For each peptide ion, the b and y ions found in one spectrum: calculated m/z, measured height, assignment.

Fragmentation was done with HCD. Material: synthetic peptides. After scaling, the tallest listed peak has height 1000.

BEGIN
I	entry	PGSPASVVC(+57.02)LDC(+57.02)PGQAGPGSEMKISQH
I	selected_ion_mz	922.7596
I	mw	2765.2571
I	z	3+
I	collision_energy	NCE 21
mz,Int.,label
155.081,122,b2
156.077,398,y1
242.114,517,b3
371.167,219,y3
410.203,280,b5
497.235,135,b6
557.271,255,y10 2+
585.782,411,y11 2+
596.304,328,b7
621.301,286,y12 2+
685.330,119,y13 2+
695.372,433,b8
743.387,156,y6
762.367,446,y15 2+
842.383,1000,y16 2+
855.403,159,b9
899.896,280,y17 2+
956.438,188,y18 2+
968.487,203,b10
1036.453,486,y19 2+
1083.514,359,b11
1085.988,666,y20 2+
1113.536,460,y10
1170.557,357,y11
1179.038,320,y22 2+
1198.556,162,b24 2+
1214.556,176,y23 2+
1241.594,267,y12
1243.545,364,b12
1263.083,503,y24 2+
1306.101,132,b26 2+
1306.599,239,y25 2+
1335.109,175,y26 2+
END

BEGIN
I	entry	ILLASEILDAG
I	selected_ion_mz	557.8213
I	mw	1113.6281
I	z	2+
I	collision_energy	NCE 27
mz,Int.,label
147.076,773,y2
227.175,630,b2
262.103,273,y3
340.259,201,b3
411.297,256,b4
627.371,940,b6
740.455,1000,b7
853.539,194,b8
968.566,434,b9
END

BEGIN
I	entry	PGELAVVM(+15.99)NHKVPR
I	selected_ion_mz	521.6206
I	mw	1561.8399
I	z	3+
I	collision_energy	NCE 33
mz,Int.,label
155.081,612,b2
175.119,353,y1
186.124,134,y3 2+
272.172,823,y2
284.124,1000,b3
318.701,99,y5 2+
371.240,366,y3
375.722,59,y6 2+
397.208,283,b4
449.240,230,y7 2+
468.245,162,b5
498.774,490,y8 2+
548.308,524,y9 2+
567.314,97,b6
583.827,854,y10 2+
596.811,42,b11 2+
636.394,163,y5
640.369,500,y11 2+
704.890,272,y12 2+
733.401,995,y13 2+
750.437,238,y6
897.472,216,y7
996.541,231,y8
1095.609,109,y9
1166.646,65,y10
END

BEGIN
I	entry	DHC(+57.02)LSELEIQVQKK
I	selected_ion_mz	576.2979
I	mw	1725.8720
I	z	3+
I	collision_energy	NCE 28
mz,Int.,label
147.113,286,y1
253.093,825,b2
275.208,125,y2
315.700,53,y5 2+
371.645,40,b6 2+
372.242,452,y6 2+
403.266,131,y3
413.124,180,b3
428.187,120,b7 2+
436.764,115,y7 2+
492.708,139,b8 2+
493.306,196,y8 2+
502.335,447,y4
526.208,204,b4
549.250,47,b9 2+
601.343,190,y10 2+
613.240,130,b5
630.393,840,y5
657.885,260,y11 2+
737.900,1000,y12 2+
742.282,763,b6
743.477,650,y6
790.891,49,b13 2+
855.367,385,b7
872.520,438,y7
984.409,737,b8
985.604,61,y8
1097.493,63,b9
1201.679,88,y10
END

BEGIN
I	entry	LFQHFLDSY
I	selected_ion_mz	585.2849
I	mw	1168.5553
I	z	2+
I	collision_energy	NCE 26
mz,Int.,label
182.081,1000,y1
261.160,192,b2
269.113,794,y2
337.176,7,b5 2+
384.140,129,y3
389.218,32,b3
393.719,21,b6 2+
451.232,178,b7 2+
494.748,211,b8 2+
497.224,21,y4
526.277,145,b4
528.743,28,y8 2+
644.293,39,y5
673.346,375,b5
781.352,81,y6
786.430,547,b6
901.457,880,b7
909.410,242,y7
988.489,659,b8
1056.479,184,y8
END

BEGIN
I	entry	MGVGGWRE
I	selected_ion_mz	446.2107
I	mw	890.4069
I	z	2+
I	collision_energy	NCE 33
mz,Int.,label
148.060,6,y1
189.069,439,b2
274.135,4,y4 2+
288.138,58,b3
304.162,36,y2
345.159,4,b4
352.180,4,y6 2+
372.684,2,b7 2+
490.241,35,y3
547.262,132,y4
588.260,17,b6
604.284,1000,y5
703.352,192,y6
744.361,14,b7
760.374,682,y7
END

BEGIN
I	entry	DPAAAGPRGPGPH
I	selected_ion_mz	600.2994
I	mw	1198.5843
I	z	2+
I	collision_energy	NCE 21
mz,Int.,label
156.077,14,y1
213.087,20,b2
253.130,18,y2
284.124,65,b3
355.161,116,b4
387.704,8,y8 2+
407.204,16,y4
423.222,21,y9 2+
426.198,129,b5
458.741,46,y10 2+
464.225,17,y5
474.238,6,b11 2+
483.220,66,b6
494.260,44,y11 2+
522.765,20,b12 2+
542.786,1000,y12 2+
717.379,74,y7
736.374,12,b8
774.401,138,y8
793.395,12,b9
845.438,120,y9
916.475,40,y10
947.469,20,b11
987.512,13,y11
END